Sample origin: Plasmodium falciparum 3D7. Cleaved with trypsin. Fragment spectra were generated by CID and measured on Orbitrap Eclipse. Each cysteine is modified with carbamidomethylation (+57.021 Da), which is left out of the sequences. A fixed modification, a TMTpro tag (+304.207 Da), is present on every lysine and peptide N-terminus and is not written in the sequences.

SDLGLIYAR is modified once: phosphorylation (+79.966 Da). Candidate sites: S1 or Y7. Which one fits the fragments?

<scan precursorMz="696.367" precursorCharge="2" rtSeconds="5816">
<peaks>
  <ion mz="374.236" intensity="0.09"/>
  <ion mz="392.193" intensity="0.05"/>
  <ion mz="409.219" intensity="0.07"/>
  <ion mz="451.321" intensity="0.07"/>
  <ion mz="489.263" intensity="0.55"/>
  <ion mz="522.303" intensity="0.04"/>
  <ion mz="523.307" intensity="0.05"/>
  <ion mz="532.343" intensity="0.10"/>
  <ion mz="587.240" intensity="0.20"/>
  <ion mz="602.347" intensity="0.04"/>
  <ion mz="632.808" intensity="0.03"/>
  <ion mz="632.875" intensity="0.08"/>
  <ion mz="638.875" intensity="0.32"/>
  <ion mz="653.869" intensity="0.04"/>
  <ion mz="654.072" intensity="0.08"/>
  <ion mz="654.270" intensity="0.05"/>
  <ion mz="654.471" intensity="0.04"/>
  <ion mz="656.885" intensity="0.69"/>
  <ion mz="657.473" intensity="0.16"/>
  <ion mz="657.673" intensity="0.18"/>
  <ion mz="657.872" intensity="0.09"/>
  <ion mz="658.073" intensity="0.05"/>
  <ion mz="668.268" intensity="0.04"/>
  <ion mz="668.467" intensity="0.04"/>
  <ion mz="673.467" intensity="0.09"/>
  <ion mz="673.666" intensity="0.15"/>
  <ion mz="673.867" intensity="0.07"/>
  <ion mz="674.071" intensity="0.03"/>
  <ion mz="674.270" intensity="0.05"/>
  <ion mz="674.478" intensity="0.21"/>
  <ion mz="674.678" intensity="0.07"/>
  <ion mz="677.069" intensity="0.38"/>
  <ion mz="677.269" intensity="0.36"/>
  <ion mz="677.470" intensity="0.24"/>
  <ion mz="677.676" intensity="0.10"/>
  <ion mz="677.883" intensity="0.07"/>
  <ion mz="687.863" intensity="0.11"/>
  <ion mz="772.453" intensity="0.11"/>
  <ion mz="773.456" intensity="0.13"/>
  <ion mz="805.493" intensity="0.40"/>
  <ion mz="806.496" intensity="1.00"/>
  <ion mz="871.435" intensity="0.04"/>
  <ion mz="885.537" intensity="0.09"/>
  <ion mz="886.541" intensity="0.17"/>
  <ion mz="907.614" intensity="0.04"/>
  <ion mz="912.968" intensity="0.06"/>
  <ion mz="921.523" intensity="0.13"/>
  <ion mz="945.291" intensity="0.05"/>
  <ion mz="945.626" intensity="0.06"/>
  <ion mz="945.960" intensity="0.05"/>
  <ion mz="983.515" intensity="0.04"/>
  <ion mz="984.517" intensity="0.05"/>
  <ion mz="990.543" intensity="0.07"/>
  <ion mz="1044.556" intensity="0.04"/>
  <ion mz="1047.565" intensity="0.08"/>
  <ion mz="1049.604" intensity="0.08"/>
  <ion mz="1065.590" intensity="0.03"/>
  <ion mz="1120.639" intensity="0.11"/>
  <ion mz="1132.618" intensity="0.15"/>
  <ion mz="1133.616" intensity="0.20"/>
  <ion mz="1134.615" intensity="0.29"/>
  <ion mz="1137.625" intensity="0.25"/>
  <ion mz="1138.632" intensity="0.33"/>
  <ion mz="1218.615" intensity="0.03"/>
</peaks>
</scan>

The modified residue is S1: S(+79.97)DLGLIYAR. With the modification on S1 there is a fit to y3 at 409.219, b2 at 587.240 and y7 at 805.493; with it on Y7 there is not.

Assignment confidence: confident
Labelled peaks:
mz,ion
392.193,y3-NH3
409.219,y3
489.263,b2-H3PO4
522.303,y4
587.240,b2
602.347,b3-H3PO4
772.453,b5-H3PO4
805.493,y7
885.537,b6-H3PO4
983.515,b6